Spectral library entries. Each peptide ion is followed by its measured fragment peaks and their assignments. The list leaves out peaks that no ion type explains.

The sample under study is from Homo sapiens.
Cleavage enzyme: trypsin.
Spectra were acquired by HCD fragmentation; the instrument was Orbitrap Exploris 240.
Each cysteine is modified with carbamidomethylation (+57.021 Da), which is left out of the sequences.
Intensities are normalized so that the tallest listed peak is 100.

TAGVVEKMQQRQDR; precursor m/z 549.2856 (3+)
BEGIN PEAKS
101.071 14.8 [imm Q]
104.053 8.3 [imm M]
129.102 46.2 [int. GV-CO]
145.097 80.6 [a2]
157.097 5.0 [int. GV]
173.092 34.2 [b2]
175.119 42.4 [y1]
230.113 31.2 [b3]
260.107 4.9 [int. MQ]
301.187 16.1 [a4]
329.181 6.6 [b4]
481.234 8.6 [y7²⁺]
491.924 12.9 [y12³⁺]
515.601 12.4 [y13³⁺]
545.282 24.0 [y8²⁺]
600.799 4.6 [y9-H2O²⁺]
601.290 11.1 [y9-NH3²⁺]
609.803 38.5 [y9²⁺]
650.827 13.0 [y10-NH3²⁺]
659.337 81.1 [y10²⁺]
708.869 16.6 [y11²⁺]
728.867 12.3 [y12-NH3²⁺]
737.383 100.0 [y12²⁺]
772.902 20.2 [y13²⁺]
END PEAKS
P(correct): 99%

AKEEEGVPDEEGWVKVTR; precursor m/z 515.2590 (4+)
BEGIN PEAKS
102.055 37.0 [imm E]
159.092 22.3 [imm W]
175.119 44.8 [y1]
185.092 29.0 [int. PD-CO]
200.139 16.2 [b2]
213.086 46.9 [int. PD]
217.081 18.7 [int. DE-CO]
245.076 21.5 [int. DE]
276.166 20.1 [y2]
342.129 28.8 [int. PDE]
375.236 45.5 [y3]
423.253 20.0 [y7²⁺]
439.225 93.1 [y11³⁺]
487.773 19.2 [y8²⁺]
503.331 64.2 [y4]
543.288 18.4 [y9-H2O²⁺]
543.790 21.8 [y9-H2O²⁺+i]
552.298 34.5 [y9²⁺]
602.398 55.7 [y5]
609.809 70.7 [y10²⁺]
626.275 19.1 [b6-H2O]
644.284 43.1 [b6]
658.335 100.0 [y11²⁺]
743.348 23.5 [b7]
845.500 61.4 [y7]
974.540 31.9 [y8]
1103.573 19.6 [y9]
1218.602 17.3 [y10]
END PEAKS
P(correct): 99%